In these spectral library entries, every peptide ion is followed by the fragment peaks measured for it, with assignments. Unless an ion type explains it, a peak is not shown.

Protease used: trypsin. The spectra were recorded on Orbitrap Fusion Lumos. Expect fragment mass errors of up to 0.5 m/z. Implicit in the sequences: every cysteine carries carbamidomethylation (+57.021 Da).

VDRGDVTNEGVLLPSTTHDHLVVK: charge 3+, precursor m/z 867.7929
  246.32 2 y(2)
  493.96 4 b(9)^2
  522.53 19 b(10)^2
  543.38 3 b(5)
  569.06 3 y(10)^2
  572.07 10 b(11)^2
  595.49 6 y(5)
  617.62 26 y(11)^2
  628.50 3 b(12)^2
  642.40 4 b(6)
  710.51 3 y(6)
  743.44 4 b(7)
  847.54 5 y(7)
  857.50 5 b(8)
  948.64 4 y(8)
  986.58 6 b(9)
  1025.56 3 b(10)-H2O
  1043.54 43 b(10)
  1049.68 4 y(9)
  1087.64 14 y(20)^2
  1114.67 12 a(11)
  1125.55 3 b(11)-NH3
  1136.70 8 y(10)
  1142.66 49 b(11)
  1194.34 3 y(22)^2
  1215.71 11 y(11)-H2O
  1233.74 100 y(11)
  1255.71 39 b(12)
  1328.77 2 y(12)-H2O
  1340.78 13 a(13)
  1346.79 14 y(12)
  1368.75 29 b(13)
  1459.85 8 y(13)
Probability: 0.99

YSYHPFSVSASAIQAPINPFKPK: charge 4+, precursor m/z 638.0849
  244.17 13 y(2)
  470.94 34 y(8)^2 or y(13)^3
  506.57 21 y(9)^2
  534.76 9 b(9)^2
  570.50 18 b(10)^2 or y(10)^2
  604.95 25 b(11)-H2O^2
  616.46 33 y(5)
  620.33 11 a(5)
  627.08 25 y(11)^2
  649.53 9 b(12)^2
  662.59 14 y(12)^2
  706.13 34 y(13)^2 or b(13)^2
  730.44 28 y(6)
  741.75 14 y(14)^2
  785.13 33 y(15)^2
  843.49 10 y(7)
  864.38 22 b(7)-H2O
  882.43 26 b(7)
  922.56 22 y(8)-H2O
  940.61 100 y(8)
  963.51 18 b(8)-H2O
  981.47 22 b(8)
  1011.64 50 y(9)
  1050.53 15 b(9)-H2O
  1068.50 11 b(9)
  1122.69 18 y(10)-NH3
  1139.63 36 y(10) or b(10)
  1208.61 12 b(11)-H2O
  1279.65 13 b(12)-H2O
  1297.66 23 b(12)
Probability: 0.99

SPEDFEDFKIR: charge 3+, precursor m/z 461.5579
  157.14 9 a(2) or y(1)-H2O
  175.14 8 y(1)
  185.06 7 b(2)
  282.31 45 y(4)^2
  288.20 16 y(2)
  339.75 7 y(5)^2
  404.48 6 y(6)^2
  416.28 26 y(3)
  417.42 3 y(3) iso1
  429.17 5 b(4)
  432.78 100 y(10)^3
  477.92 23 y(7)^2
  535.41 30 y(8)^2
  563.41 15 y(4)
  591.00 44 y(9)-H2O^2
  600.08 43 y(9)^2
  648.49 17 y(10)^2
  660.40 3 y(5)-H2O
  678.43 31 y(5)
  789.48 3 y(6)-H2O
  807.46 23 y(6)
  820.32 6 b(7)
  954.48 14 y(7)
  1069.56 14 y(8)
  1198.68 7 y(9)
Probability: 0.99

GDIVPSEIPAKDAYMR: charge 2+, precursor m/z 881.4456
  286.21 13 b(3)
  385.32 2 b(4)
  476.47 2 y(8)^2
  540.36 6 y(4)
  655.38 2 y(5)
  680.50 2 b(7)-H2O
  689.63 30 y(12)^2
  698.45 1 b(7)
  739.19 4 y(13)^2
  811.53 1 b(8)
  854.57 2 y(7)
  951.55 41 y(8)
  1064.63 8 y(9)
  1193.71 4 y(10)
  1280.68 8 y(11)
  1359.73 5 y(12)-H2O
  1377.79 100 y(12)
  1476.82 3 y(13)
Probability: 0.99